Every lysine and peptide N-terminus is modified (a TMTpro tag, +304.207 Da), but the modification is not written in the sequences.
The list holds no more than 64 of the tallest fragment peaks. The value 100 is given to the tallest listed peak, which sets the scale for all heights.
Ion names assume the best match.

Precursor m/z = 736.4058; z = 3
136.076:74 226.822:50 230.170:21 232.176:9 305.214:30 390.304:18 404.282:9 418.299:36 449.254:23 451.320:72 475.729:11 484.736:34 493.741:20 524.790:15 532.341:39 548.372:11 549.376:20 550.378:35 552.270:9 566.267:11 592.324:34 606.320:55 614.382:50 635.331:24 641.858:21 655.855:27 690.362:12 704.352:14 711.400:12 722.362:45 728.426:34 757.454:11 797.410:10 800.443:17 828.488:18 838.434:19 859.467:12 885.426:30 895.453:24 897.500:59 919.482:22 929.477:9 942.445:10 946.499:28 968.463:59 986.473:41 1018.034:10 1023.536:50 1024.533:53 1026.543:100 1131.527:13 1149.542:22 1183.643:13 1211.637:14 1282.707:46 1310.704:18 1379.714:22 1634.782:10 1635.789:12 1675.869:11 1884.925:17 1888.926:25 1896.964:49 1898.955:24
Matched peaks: no ion series assigned
Best match: unassigned

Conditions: The protease used was trypsin. Mass spectrometer used: Orbitrap Fusion Lumos.